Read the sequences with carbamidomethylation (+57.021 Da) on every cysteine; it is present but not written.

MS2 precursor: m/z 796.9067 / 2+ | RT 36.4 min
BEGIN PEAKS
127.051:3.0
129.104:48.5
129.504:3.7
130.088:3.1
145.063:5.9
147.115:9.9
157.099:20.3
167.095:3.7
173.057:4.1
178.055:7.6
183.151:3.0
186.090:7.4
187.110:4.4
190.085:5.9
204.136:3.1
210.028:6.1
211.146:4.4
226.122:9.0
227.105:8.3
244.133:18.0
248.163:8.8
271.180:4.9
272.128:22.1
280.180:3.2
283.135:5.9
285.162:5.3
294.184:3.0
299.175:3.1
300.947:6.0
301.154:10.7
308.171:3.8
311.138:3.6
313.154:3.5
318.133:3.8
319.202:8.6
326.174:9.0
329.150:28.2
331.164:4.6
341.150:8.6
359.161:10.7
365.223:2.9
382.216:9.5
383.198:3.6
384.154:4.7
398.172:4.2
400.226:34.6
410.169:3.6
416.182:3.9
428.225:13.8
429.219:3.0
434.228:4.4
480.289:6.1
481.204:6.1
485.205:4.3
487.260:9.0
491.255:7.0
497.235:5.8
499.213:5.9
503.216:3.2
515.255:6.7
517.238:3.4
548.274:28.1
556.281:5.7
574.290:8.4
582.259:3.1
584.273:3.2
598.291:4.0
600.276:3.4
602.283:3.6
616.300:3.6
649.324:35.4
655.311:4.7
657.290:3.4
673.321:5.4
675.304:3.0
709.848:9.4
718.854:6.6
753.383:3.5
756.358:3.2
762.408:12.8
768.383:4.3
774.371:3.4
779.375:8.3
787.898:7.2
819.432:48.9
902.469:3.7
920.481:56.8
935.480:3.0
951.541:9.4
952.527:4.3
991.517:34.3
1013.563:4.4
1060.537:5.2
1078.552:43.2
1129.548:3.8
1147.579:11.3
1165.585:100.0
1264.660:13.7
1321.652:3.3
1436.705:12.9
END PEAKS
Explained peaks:
147.115,y1+ +K
248.163,y2+ +T
319.202,y3+ +A
434.228,y4+ +D
491.255,y5+ +G
548.274,y6+ +G
649.324,y7+ +T
762.408,y8+ +L
819.432,y9+ +G
920.481,y10+ +T
991.517,y11+ +A
1078.552,y12+ +S
1165.585,y13+ +S
1264.660,y14+ +V
1436.705,y16+ +N[Deamidated]G
718.854,y16++
157.099,b2+ +GV
272.128,b3+ +N[Deamidated]
329.150,b4+ +G
515.255,b6+ +VS
602.283,b7+ +S
673.321,b8+ +A
774.371,b9+ +T
130.088,y1-NH3+
902.469,y10-H2O+
487.260,y11-H2O++
1060.537,y12-H2O+
1147.579,y13-H2O+
574.290,y13-H2O++
709.848,y16-H2O++
311.138,b4-H2O+
584.273,b7-H2O+
655.311,b8-H2O+
756.358,b9-H2O+
129.104,a2+
244.133,a3+
301.154,a4+
787.898,parent-H2O++
145.063,int. N[Deamidated]G-CO
173.057,int. N[Deamidated]G
187.110,int. VS
331.164,int. GVSS
359.161,int. N[Deamidated]GVS
ID: GVN[Deamidated]GVSSATGLTGGDATK
Confidence: confident, 99%
Theoretical neutral mass: 1591.7689 Da | Precursor error: +18.8 ppm | Cleavages seen: 16 of 17 | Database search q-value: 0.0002 | Protein's organism: Carnobacterium divergens

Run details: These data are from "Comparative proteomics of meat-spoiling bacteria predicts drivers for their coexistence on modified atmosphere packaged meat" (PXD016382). Recorded for this sample: material: bacterial cells; medium: meat simulation medium; time: exponential growth phase. Digest: trypsin. The instrument was Q Exactive HF-X, and the fragmentation method was HCD.